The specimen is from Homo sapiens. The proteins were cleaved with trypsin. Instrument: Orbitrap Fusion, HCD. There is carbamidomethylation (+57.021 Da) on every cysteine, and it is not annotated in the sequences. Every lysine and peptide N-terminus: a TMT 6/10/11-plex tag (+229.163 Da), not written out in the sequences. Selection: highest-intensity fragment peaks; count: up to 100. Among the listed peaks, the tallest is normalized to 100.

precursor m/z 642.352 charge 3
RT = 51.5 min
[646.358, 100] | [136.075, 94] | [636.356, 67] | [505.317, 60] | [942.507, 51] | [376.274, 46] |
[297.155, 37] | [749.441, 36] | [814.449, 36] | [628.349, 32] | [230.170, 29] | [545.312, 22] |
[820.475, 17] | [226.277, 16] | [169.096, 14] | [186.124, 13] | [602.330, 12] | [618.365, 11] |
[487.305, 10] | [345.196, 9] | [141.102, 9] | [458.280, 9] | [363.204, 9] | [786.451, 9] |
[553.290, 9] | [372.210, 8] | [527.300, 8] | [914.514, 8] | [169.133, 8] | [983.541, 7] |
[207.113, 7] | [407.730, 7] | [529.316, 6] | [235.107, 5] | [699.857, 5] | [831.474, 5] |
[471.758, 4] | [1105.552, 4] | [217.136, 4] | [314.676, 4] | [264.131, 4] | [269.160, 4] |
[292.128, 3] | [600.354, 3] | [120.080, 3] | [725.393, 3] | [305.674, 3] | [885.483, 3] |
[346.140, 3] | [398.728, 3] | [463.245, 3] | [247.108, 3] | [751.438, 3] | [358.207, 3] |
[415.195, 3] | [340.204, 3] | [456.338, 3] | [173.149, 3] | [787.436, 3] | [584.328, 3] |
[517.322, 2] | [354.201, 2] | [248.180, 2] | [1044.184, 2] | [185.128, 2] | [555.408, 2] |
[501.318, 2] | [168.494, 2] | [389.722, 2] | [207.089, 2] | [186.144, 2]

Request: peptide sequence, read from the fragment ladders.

A precursor at m/z 642.352 with charge 3+ means a neutral mass of 1924.034 Da.

y series, reading in from the C-terminus, initial value water plus a proton (19.018):
y1 376.274: +357.256 = K(+229.16)
y2 505.317: +129.043 = E
y3 636.356: +131.039 = M
y4 749.441: +113.085 = L/I
y5 820.475: +71.034 = A
y6 983.541: +163.066 = Y
Last y ion to MH+: 941.50 = an unassigned stretch

Reading the b ions from the N-terminus, with a proton (1.007) as the start:
b1 345.196: +344.189 = D with the terminal +229.16
b2 458.280: +113.084 = L/I
b3 545.312: +87.032 = S
b4 646.358: +101.046 = T
b6 814.449: +168.091 = possibly A + P
b7 942.507: +128.058 = Q

Result: DLST[168.091]QYALMEK, incomplete where a mass is shown. L is written for L/I.

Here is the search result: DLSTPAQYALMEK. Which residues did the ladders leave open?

- PA: calculated 168.090, observed 168.091
The peptide's calculated mass is 1924.038 Da.

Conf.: 0.99
Peak annotations: 136.075 Y immonium; 141.102 int(PA-CO); 169.096 int(PA); 185.128 int(AL); 207.113 int(YA-CO); 230.170 cleaved tag; 235.107 int(YA); 292.128 int(QY); 297.155 int(PAQ); 345.196 b1; 376.274 y1; 458.280 b2; 487.305 y2-H2O; 505.317 y2; 517.322 a3; 527.300 b3-H2O; 545.312 b3; 618.365 a4; 628.349 b4-H2O; 636.356 y3; 646.358 b4; 749.441 y4; 786.451 a6; 814.449 b6; 820.475 y5; 914.514 a7; 942.507 b7; 983.541 y6